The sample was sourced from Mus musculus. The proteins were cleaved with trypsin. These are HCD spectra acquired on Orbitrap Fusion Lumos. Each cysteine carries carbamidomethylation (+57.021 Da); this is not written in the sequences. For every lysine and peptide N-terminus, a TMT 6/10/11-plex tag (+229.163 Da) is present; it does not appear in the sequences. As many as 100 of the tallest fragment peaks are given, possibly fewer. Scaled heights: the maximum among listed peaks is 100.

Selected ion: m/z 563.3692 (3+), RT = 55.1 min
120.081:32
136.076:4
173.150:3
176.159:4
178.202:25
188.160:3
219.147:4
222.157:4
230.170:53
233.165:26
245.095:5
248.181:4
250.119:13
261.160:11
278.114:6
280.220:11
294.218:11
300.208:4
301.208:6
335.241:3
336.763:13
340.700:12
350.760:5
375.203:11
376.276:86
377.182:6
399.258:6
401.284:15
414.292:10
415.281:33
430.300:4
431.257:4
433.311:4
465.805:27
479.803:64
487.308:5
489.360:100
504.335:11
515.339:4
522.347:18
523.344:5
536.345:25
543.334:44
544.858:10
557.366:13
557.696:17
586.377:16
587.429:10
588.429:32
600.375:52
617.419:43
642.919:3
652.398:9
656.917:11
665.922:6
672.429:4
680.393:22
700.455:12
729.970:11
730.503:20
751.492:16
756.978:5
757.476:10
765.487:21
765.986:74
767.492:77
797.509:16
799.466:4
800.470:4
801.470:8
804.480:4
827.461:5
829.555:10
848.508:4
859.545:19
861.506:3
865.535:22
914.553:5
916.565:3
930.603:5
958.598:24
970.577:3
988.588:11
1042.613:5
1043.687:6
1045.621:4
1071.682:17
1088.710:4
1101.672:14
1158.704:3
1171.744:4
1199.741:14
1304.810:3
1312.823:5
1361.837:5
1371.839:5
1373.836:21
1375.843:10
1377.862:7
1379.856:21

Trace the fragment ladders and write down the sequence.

The neutral mass of the precursor (m/z 563.3692, 3+) is 1687.086 Da.

The y ladder begins at 19.018 (water plus a proton) and is read from the C-terminus:
y1 376.276: +357.258 = K(+229.16)
y2 489.360: +113.084 = L/I
y3 617.419: +128.059 = Q
y4 730.503: +113.084 = L/I
y5 859.545: +129.042 = E
y6 988.588: +129.043 = E
y7 1101.672: +113.084 = L/I
MH+ minus the last y ion: 586.42 = K(+229.16) with the terminal +229.16

b ions: N-terminus first, starting mass one proton (1.007):
b1 587.429: +586.422 = K(+229.16) with the terminal +229.16
b3 829.555: +242.126 = a mass that would fit E + L/I
b4 958.598: +129.043 = E
b5 1071.682: +113.084 = L/I
b6 1199.741: +128.059 = Q
b7 1312.823: +113.082 = L/I
Difference between MH+ less water and the last b ion: 357.26 = K(+229.16)

The peptide in the match is KLEELQLK, at 1687.085 Da by calculation. These steps cannot tell L from I.

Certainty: confident
Explained peaks: 376.28 y1; 489.36 y2; 617.42 y3; 730.50 y4; 859.55 y5; 988.59 y6; 1101.67 y7; 587.43 b1; 294.22 b1++; 350.76 b2++; 829.56 b3; 415.28 b3++; 958.60 b4; 479.80 b4++; 1071.68 b5; 536.35 b5++; 1199.74 b6; 600.38 b6++; 1312.82 b7; 656.92 b7++; 970.58 y6-H2O; 930.60 a4; 1043.69 a5; 1171.74 a6; 557.37 prec-H2O+++; 557.70 prec-NH3+++; 230.17 cleaved tag